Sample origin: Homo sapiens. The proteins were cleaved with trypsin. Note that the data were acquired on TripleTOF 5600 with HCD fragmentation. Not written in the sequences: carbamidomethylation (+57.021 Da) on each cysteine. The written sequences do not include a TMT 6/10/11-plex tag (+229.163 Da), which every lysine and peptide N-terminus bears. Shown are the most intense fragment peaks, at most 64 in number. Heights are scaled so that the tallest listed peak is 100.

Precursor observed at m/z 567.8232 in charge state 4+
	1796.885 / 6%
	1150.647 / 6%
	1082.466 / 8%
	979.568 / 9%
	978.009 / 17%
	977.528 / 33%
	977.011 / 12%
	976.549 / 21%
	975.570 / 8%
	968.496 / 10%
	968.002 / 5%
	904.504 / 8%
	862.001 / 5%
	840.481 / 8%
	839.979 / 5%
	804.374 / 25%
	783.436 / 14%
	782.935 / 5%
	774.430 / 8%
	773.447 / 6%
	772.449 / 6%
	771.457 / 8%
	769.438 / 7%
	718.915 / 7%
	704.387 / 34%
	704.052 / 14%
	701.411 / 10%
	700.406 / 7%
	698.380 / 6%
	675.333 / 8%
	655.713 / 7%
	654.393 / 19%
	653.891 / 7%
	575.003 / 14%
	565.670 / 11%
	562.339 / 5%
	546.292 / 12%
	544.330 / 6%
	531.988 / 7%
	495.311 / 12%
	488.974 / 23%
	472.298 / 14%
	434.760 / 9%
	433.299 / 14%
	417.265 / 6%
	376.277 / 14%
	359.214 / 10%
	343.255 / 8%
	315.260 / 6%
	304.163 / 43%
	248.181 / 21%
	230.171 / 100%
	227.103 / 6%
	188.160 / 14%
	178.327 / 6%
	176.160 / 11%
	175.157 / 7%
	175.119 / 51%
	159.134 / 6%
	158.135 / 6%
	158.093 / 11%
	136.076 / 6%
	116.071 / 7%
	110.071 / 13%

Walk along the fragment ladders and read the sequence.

Since the precursor at m/z 567.8232 has charge 4+, its neutral mass is 2267.264 Da.

y ladder, starting at 19.018 for water plus a proton, read from the C-terminus:
y1 175.119: +156.101 = R
y2 304.163: +129.044 = E
y4 546.292: +242.129 = a gap that fits E + L/I (order open)
y5 675.333: +129.041 = E
y6 804.374: +129.041 = E
y8 1082.466: +278.092 = a gap that fits D + Y, or F + M, or M + M(+15.99) (order open)
How far from the last y ion to MH+? 1185.80 = a gap, left open

b series, N-terminal end first, starting from the mass of a proton (1.007):
b1 343.255: +342.248 = L/I with the terminal +229.16
b2 472.298: +129.043 = E

From b 472.298, y 1082.466 and the neutral mass: 714.51 = a gap consistent with K(+229.16) + K(+229.16)

So far the sequence reads LE[714.51 Da][278.092 Da]EE[242.129 Da]ER, with masses in place of the unread parts. Leu and Ile weigh the same, so both are written L.

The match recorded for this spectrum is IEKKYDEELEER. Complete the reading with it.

714.51: K(+229.16)K(+229.16), 714.516 by calculation
278.092: YD, 278.090 by calculation
242.129: LE, 242.127 by calculation
Whole peptide: calculated 2267.262 Da, measured 2267.264.

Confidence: high, 99%
Annotated peaks:
| m/z | ion |
|---|---|
| 136.076 | imm(Y) |
| 158.093 | y1-NH3 |
| 175.119 | y1 |
| 230.171 | cleaved tag |
| 304.163 | y2 |
| 315.260 | a1 |
| 343.255 | b1 |
| 472.298 | b2 |
| 488.974 | b6+++ |
| 531.988 | b7+++ |
| 546.292 | y4 |
| 575.003 | b8+++ |
| 655.713 | b10+++ |
| 675.333 | y5 |
| 804.374 | y6 |
| 862.001 | b8++ |
| 1082.466 | y8 |